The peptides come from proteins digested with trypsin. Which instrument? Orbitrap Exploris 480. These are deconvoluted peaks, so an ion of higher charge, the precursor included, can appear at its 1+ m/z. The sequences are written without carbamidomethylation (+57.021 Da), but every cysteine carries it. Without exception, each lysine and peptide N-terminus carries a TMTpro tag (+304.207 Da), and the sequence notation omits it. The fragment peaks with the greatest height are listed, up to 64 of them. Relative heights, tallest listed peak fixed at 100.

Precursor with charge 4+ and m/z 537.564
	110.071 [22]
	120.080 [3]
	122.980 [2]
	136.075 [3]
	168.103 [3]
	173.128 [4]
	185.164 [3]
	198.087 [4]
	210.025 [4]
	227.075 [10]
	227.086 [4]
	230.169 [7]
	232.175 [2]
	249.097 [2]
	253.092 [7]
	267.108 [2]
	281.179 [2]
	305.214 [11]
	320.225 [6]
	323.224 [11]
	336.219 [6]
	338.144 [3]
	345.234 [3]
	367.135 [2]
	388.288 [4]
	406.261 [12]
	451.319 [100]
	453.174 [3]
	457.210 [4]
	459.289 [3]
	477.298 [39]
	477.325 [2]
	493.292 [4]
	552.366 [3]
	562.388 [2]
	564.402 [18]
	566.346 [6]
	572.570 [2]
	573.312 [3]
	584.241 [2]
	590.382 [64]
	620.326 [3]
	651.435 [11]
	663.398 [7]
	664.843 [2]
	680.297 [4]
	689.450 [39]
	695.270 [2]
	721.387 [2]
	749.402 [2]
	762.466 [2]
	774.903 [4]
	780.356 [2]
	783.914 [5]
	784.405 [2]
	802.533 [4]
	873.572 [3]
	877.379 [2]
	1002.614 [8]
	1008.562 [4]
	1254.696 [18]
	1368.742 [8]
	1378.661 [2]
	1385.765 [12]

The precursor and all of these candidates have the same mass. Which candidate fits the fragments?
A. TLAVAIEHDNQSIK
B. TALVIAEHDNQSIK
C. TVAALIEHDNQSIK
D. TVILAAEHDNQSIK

Option B.

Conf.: very strong
Fragment annotation: 451.319 = y1, 564.402 = y2, 651.435 = y3, 1008.562 = y6, 573.312 = y7++, 406.261 = b1, 477.298 = b2, 590.382 = b3, 689.450 = b4, 802.533 = b5, 873.572 = b6, 1002.614 = b7, 1254.696 = b9, 1368.742 = b10, 762.466 = y4-NH3, 664.843 = y9-NH3++, 721.387 = y10-NH3++, 459.289 = b2-H2O, 562.388 = a3, 249.097 = int EH-H2O, 253.092 = int HD, 267.108 = int EH, 338.144 = int AEH, 367.135 = int HDN, 453.174 = int AEHD, 110.071 = imm(H), 305.214 = tag ion